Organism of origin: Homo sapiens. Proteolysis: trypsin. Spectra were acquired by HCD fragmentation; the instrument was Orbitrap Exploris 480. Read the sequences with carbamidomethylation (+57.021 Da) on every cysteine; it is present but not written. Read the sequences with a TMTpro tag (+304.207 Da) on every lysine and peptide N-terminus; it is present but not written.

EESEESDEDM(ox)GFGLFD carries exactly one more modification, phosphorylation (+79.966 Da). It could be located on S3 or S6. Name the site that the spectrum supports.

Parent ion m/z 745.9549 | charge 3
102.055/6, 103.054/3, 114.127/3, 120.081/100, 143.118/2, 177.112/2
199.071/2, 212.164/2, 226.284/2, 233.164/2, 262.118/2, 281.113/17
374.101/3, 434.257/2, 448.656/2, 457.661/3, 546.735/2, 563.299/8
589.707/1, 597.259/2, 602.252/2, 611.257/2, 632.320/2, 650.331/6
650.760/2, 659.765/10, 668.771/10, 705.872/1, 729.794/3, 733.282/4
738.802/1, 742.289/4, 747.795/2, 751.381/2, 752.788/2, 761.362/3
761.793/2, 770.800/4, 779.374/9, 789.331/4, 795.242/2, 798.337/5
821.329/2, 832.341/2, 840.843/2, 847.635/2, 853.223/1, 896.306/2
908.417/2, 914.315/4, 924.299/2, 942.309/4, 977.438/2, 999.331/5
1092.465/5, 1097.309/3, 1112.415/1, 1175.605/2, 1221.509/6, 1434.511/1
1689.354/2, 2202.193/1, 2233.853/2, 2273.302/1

Looking at b3 at 650.331, b4 at 779.374 and b5 at 908.417, the match is with S6, not with S3. Localized to S6: EESEES(ph)DEDM(ox)GFGLFD.

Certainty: 0.99
Assigned peaks:
m/z 281.113: y2
m/z 434.257: b1
m/z 563.299: b2
m/z 650.331: b3
m/z 779.374: b4
m/z 908.417: b5
m/z 1434.511: b9
m/z 632.320: b3-H2O
m/z 761.362: b4-H2O
m/z 977.438: b6-H3PO4
m/z 1092.465: b7-H3PO4
m/z 1221.509: b8-H3PO4
m/z 751.381: a4
m/z 262.118: internal-GFG
m/z 102.055: immonium E
m/z 120.081: immonium F